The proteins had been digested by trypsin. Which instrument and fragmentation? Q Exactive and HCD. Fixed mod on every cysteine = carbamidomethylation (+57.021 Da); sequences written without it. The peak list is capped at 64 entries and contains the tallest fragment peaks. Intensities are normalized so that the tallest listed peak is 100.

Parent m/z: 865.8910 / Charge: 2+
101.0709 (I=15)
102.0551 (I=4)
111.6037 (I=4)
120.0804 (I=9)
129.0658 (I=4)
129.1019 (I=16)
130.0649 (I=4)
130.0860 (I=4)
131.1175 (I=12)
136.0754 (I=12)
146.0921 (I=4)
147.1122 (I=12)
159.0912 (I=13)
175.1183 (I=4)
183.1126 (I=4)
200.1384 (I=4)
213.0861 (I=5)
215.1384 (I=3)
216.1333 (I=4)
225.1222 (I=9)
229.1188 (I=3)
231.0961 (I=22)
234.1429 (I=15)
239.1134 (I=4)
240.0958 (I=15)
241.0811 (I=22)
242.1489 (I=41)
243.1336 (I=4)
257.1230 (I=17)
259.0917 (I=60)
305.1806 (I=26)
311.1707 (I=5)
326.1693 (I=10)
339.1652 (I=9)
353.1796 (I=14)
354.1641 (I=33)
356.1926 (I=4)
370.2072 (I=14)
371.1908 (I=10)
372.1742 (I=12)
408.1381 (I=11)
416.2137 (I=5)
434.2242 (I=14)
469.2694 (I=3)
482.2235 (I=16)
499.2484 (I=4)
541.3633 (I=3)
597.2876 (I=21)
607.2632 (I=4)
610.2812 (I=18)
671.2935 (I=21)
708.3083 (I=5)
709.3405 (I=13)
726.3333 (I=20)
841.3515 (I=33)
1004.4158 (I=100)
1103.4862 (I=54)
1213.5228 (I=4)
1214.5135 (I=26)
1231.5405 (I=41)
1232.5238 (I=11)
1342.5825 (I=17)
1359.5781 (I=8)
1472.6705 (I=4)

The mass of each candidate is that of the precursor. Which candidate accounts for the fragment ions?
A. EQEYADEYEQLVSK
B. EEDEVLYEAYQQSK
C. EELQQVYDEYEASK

C

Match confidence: 0.99
Marked peaks: Imm-Q at 101.0709; a1 at 102.0551; y1-H2O at 129.1019; y1-NH3 at 130.0860; Imm-Y at 136.0754; y1 at 147.1122; internal-EL-CO at 215.1384; y2-H2O at 216.1333; internal-EL-H2O at 225.1222; a2 at 231.0961; y2 at 234.1429; b2-H2O at 241.0811; internal-LQ at 242.1489; internal-EL at 243.1336; internal-QQ at 257.1230; b2 at 259.0917; y3 at 305.1806; internal-ELQ-H2O at 353.1796; b3-H2O at 354.1641; internal-QQV at 356.1926; internal-LQQ at 370.2072; internal-ELQ at 371.1908; b3 at 372.1742; internal-YDE at 408.1381; y4-H2O at 416.2137; y4 at 434.2242; b4-H2O at 482.2235; internal-ELQQ at 499.2484; y5 at 597.2876; y10-H2O(2+) at 607.2632; b5-H2O at 610.2812; y11-H2O(2+) at 671.2935; y6-H2O at 708.3083; b6-H2O at 709.3405; y6 at 726.3333; y7 at 841.3515; y8 at 1004.4158; y9 at 1103.4862; y10-H2O at 1213.5228; y10-NH3 at 1214.5135; y10 at 1231.5405; y11-NH3 at 1342.5825; y12 at 1472.6705